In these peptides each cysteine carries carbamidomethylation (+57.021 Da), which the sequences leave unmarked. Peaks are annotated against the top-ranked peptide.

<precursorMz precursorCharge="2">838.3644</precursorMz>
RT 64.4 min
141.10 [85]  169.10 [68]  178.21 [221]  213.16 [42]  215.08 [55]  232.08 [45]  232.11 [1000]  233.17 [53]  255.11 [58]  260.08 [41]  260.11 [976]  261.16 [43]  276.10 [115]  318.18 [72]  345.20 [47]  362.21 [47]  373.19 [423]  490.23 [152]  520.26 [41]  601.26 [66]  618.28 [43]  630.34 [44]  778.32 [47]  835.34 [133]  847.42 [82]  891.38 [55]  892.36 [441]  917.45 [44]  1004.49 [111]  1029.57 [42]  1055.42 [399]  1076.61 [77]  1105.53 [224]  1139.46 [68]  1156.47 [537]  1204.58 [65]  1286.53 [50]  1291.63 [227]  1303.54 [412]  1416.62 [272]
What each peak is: 261.16 y2 +NK | 318.18 y3 +G | 490.23 y5 +GN(deam) | 618.28 y6 +Q | 778.32 y7 +C | 835.34 y8 +G | 892.36 y9 +G | 1055.42 y10 +Y | 1156.47 y11 +T | 1303.54 y12 +F | 1416.62 y13 +L | 260.11 b2 +CV | 373.19 b3 +L | 520.26 b4 +F | 601.26 y6-NH3 | 232.11 a2 | 345.20 a3 | 213.16 int VL | 362.21 int LFT
Sequence: CVLFTYGGCQGN(deam)GNK - 0.95
Modifications: deamidation on N12; Formula: C70H106N20O24S2; Monoisotopic mass: 1674.7130 Da; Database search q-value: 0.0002; Neutral mass: 1674.714 Da; Residues whose order the peaks leave open: C1-V2, G11-N12, N14-K15

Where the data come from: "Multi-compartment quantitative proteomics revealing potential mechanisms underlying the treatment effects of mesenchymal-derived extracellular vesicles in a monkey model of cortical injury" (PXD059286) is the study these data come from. organism=Macaca mulatta. The proteins had been digested by trypsin. Acquisition details: instrument Orbitrap Fusion Lumos, fragmentation HCD.